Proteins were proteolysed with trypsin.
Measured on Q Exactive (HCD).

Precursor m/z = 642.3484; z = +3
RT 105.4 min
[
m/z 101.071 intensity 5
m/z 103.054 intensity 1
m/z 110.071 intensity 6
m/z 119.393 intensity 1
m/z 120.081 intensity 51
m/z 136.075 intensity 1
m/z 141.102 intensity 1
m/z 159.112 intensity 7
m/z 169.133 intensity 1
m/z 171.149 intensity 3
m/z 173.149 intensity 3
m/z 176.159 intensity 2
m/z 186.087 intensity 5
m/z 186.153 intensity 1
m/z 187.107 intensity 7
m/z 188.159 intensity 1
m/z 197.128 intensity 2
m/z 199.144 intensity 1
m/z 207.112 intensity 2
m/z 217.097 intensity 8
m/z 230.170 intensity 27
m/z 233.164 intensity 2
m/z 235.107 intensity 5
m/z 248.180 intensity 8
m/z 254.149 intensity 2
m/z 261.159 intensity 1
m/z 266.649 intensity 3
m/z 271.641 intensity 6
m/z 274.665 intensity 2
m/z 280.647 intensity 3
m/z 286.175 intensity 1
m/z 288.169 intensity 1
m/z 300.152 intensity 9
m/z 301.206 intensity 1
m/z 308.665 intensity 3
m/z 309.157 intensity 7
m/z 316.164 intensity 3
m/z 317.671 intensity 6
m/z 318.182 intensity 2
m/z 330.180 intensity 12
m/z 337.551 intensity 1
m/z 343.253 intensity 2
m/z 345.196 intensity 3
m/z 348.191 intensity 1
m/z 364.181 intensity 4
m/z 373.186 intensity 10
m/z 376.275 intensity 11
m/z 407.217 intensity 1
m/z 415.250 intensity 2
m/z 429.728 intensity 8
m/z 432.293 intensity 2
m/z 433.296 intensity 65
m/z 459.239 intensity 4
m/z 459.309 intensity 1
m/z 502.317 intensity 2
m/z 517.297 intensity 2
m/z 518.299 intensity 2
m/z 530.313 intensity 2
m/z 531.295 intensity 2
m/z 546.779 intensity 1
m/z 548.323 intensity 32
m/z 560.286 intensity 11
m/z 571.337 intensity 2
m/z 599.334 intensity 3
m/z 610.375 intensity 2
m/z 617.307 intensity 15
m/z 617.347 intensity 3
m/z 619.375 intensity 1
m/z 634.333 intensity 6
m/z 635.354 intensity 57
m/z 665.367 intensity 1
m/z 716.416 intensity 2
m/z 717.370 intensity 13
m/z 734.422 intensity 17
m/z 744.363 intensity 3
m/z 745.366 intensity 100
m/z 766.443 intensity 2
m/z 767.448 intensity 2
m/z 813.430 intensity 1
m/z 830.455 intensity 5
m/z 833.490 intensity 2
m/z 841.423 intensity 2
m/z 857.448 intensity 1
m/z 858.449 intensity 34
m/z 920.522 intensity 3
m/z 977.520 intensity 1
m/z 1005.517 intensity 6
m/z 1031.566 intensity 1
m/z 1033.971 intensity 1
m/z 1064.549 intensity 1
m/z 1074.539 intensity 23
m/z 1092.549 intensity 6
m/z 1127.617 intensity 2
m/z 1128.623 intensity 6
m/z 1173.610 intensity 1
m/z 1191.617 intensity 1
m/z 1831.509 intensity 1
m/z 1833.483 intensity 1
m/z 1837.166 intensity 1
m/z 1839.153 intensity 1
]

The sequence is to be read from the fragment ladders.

In neutral form, the 3+ precursor at m/z 642.3484 has a mass of 1924.023 Da.

Starting from water plus a proton (19.018), the y series reads from the C-terminus:
y1 376.275: +357.257 = K(+229.16)
y2 433.296: +57.021 = G
y3 548.323: +115.027 = tentatively D
y4 635.354: +87.031 = S
y5 734.422: +99.068 = V
y6 833.490: +99.068 = V
y7 920.522: +87.032 = S
From the last y ion to the intact peptide (MH+): 1004.51 = residues left unassigned

Reading the b ions from the N-terminus, with a proton (1.007) as the start:
b1 345.196: +344.189 = D with the terminal +229.16
b2 459.239: +114.043 = N
b3 560.286: +101.047 = T
b4 617.307: +57.021 = G
b5 745.366: +128.059 = Q
b6 858.449: +113.083 = L/I
b7 1005.517: +147.068 = F
b8 1092.549: +87.032 = S
b9 1191.617: +99.068 = V

The steps fix (+229.16)-DNTGQLFSVVS(115.027 Da)GK(+229.16), where a mass stands for residues that they leave open. L stands for leucine or isoleucine, which have the same mass.

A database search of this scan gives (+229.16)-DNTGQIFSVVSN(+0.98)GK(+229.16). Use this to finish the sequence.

115.027 = N(+0.98) (calculated 115.027)
The peptide's calculated mass is 1924.031 Da.

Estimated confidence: 0.99
Fragment ions:
Q immonium	101.07
F immonium	120.08
internal SV-CO	159.11
internal VV-CO	171.15
internal GQ	186.09
internal SV	187.11
internal VV	199.14
internal FS-CO	207.11
internal FS-H2O	217.10
whole tag	230.17
internal IF-CO	233.16
internal FS	235.11
internal IF	261.16
y3++	274.67
internal SVV	286.18
y4++	318.18
internal IFS-H2O	330.18
b1	345.20
internal IFS	348.19
y1	376.28
y2	433.30
b2	459.24
y3-H2O	530.31
y3-NH3	531.30
y3	548.32
b3	560.29
b4	617.31
y4-H2O	617.35
y4	635.35
y5-H2O	716.42
a5	717.37
y5	734.42
b5	745.37
a6	830.46
y6	833.49
b6-NH3	841.42
b6	858.45
y7	920.52
a7	977.52
b7	1005.52
a8	1064.55
b8-H2O	1074.54
b8	1092.55
b9-H2O	1173.61
b9	1191.62